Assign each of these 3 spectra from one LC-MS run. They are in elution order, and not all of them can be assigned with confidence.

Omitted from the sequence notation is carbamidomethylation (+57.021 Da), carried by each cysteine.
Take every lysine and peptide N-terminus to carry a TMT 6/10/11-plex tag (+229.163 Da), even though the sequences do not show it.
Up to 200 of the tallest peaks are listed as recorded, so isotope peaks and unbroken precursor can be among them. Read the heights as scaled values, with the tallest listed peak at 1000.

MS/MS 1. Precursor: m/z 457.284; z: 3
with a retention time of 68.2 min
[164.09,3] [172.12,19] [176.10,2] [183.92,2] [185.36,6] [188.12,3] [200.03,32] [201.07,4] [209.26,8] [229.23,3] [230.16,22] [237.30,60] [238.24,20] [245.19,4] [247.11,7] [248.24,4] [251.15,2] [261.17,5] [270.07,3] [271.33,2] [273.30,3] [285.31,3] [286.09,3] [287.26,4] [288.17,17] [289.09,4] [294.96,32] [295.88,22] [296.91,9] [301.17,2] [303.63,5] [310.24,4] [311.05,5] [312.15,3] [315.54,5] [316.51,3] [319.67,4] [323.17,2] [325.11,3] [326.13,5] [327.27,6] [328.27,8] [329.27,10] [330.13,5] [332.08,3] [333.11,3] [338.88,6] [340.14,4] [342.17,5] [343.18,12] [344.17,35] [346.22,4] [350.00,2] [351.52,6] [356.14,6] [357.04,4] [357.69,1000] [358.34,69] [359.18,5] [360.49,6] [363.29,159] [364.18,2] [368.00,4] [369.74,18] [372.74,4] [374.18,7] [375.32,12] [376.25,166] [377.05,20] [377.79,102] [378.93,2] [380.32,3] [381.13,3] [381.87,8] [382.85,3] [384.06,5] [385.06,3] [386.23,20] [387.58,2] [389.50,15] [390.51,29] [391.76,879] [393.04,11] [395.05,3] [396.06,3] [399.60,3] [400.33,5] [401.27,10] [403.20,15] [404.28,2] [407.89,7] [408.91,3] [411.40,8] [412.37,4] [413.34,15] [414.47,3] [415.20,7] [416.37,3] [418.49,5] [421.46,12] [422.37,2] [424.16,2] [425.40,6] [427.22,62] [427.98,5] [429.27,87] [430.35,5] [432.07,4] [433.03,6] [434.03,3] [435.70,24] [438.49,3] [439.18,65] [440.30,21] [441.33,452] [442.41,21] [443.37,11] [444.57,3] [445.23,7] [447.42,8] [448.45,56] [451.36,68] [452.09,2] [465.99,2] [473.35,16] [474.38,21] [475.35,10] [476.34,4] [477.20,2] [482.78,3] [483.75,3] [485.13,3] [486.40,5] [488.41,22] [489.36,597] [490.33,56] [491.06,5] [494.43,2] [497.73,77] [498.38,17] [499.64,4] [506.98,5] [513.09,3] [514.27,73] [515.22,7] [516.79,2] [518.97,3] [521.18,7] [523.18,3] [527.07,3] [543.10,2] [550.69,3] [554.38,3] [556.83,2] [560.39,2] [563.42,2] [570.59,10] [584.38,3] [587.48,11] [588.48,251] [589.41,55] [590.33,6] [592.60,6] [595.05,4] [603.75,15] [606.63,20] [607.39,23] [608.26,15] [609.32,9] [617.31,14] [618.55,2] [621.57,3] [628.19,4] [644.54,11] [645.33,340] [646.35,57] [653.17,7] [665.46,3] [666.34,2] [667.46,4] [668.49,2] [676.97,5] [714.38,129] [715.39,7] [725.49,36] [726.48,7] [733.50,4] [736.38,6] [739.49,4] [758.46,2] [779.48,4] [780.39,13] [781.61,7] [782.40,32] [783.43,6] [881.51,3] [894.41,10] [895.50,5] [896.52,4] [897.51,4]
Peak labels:
y(1)+: 376.25
y(2)+: 489.36
y(3)+: 588.48
y(4)+: 725.49
y(4)++: 363.29
y(5)++: 429.27
b(3)+: 514.27
b(4)+: 645.33
b(5)+: 782.40
b(5)++: 391.76
b(6)++: 441.33
b(7)++: 497.73
y(1)-H2O+: 358.34
y(1)-H2O+ M+1: 359.18
y(2)+ M+1: 490.33
b(3)+ M+1: 515.22
y(3)+ M+1: 589.41
b(4)+ M+1: 646.35
y(4)+ M+1: 726.48
b(5)+ M+1: 783.43
Peptide: GNLMHVLK
Probability correct: 0.80
Other candidates: another sequence or form (0.20)

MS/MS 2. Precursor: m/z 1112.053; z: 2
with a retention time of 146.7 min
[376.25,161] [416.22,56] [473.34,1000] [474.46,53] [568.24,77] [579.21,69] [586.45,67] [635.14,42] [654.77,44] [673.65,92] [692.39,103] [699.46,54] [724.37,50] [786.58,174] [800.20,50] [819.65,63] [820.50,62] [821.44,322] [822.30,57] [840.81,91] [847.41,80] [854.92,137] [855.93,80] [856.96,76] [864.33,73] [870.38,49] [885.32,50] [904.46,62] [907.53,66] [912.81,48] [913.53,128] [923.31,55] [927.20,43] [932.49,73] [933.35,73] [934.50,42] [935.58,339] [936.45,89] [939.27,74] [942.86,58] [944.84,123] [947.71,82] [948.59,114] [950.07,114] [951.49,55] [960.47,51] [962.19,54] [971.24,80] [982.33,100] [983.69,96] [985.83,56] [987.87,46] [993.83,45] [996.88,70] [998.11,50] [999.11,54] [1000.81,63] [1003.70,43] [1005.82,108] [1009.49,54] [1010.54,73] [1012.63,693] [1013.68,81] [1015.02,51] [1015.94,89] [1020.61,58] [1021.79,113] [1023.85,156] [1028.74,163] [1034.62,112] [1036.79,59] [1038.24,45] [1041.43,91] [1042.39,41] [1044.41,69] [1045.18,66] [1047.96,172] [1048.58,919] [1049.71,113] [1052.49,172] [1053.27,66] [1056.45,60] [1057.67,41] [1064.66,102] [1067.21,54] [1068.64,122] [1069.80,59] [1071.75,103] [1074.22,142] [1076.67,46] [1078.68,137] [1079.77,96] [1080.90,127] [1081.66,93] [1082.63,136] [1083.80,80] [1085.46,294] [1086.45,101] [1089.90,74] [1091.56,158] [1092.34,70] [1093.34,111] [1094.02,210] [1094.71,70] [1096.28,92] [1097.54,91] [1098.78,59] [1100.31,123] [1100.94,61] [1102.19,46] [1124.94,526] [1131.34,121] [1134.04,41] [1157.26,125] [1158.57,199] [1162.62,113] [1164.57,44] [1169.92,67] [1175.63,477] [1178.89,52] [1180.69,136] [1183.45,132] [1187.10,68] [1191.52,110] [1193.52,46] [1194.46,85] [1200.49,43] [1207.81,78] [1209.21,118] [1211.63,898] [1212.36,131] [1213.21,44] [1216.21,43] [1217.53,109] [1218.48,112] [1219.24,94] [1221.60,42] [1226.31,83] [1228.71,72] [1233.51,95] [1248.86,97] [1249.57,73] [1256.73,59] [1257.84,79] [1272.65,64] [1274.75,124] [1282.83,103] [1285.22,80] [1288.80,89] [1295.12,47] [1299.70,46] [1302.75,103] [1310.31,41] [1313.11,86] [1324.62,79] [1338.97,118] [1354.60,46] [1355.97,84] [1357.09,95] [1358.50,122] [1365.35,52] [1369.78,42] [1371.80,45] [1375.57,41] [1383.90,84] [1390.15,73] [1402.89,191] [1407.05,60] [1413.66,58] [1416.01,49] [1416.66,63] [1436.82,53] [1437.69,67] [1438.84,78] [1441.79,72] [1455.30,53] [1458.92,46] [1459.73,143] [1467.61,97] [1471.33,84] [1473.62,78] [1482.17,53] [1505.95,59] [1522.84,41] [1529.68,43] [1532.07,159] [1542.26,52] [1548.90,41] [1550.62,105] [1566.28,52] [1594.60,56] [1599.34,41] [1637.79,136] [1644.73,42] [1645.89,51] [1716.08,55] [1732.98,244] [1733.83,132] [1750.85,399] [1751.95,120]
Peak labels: -
Peptide: not identified

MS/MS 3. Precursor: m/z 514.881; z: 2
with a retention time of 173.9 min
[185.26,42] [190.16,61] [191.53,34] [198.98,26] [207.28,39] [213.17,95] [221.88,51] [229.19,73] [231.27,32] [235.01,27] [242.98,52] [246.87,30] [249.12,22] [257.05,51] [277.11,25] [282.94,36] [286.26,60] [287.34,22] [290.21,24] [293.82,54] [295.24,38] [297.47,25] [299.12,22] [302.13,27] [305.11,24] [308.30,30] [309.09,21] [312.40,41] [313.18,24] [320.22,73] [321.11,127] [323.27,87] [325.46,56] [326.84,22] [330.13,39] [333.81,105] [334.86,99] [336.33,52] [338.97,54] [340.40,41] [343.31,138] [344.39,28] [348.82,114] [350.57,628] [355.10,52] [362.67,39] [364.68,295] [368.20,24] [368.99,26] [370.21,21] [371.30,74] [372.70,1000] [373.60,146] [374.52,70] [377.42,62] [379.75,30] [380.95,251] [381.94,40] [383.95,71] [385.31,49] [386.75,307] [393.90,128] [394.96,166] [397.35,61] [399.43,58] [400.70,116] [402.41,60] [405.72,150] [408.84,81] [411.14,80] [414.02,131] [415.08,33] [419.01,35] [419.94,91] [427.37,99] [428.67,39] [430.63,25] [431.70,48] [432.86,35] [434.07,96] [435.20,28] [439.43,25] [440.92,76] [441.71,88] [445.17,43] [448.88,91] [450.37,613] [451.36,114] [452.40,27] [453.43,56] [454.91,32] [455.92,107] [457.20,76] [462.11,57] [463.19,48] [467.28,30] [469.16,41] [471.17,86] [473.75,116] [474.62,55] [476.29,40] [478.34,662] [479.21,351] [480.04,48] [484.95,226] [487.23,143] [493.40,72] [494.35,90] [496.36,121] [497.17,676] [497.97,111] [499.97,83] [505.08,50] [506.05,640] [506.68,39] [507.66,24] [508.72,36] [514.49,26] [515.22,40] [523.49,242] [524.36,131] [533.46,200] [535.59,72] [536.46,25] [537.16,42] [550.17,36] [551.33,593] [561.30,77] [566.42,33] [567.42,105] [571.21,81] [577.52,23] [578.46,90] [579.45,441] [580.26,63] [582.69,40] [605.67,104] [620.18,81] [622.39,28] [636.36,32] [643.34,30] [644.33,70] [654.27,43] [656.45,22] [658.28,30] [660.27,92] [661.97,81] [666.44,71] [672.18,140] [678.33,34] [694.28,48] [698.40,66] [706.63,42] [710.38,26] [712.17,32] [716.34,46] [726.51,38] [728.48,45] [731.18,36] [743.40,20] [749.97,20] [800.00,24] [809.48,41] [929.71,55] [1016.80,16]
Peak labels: -
Peptide: unassigned

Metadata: Organism(s): Homo sapiens. Sample details: fraction: 2. The protease here was trypsin. Measured on Orbitrap Fusion Lumos (CID). Fragment tolerance: 0.5 m/z.